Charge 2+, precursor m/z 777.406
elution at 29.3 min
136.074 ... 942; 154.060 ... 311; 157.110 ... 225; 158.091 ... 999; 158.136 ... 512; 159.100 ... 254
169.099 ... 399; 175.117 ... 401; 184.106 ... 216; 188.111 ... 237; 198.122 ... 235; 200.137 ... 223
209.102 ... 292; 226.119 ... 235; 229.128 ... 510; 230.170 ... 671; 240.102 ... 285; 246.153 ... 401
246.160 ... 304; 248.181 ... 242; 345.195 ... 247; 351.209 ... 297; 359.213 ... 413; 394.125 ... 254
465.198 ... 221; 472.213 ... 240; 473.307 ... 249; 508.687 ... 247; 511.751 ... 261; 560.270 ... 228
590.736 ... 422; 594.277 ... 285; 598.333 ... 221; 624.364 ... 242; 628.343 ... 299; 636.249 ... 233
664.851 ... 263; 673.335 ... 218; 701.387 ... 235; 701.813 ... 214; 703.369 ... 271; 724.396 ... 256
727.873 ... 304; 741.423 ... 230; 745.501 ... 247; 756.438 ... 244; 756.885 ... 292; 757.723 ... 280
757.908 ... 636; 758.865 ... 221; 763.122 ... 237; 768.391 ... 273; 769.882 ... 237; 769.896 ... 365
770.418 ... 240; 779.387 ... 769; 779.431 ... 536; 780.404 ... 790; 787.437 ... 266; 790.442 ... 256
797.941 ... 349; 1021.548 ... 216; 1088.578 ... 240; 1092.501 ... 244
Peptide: [TMT6plex]-ELTSQIYDEAR
Probability: 90%
Alternative assignments: none
Monoisotopic mass: 1552.7936 Da
Intensity explained: 25%
Cleavages seen: 3 of 10
Order not fixed by the main ion series: L2-E9
Peaks accounted for: 136.07 imm. Y, 157.11 y1-H2O, 158.09 y1-NH3, 175.12 y1, 229.13 y2-NH3, 230.17 intact tag, 246.15 y2, 359.21 b1, 472.21 y4-H2O, 768.39 parent-H2O++, 770.42 b5-H2O

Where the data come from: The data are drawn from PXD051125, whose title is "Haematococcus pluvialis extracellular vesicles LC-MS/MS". The sample: organism: Haematococcus pluvialis; material: extracellular vesicles from culture medium; treatment: high light (350 µmol/m2/s) and sodium acetate (45 mM) stress; extract: exosome protein extraction kit, tryptic peptides; method: TMT labelling, HPLC fractionation, LC-MS/MS. The protease here was trypsin.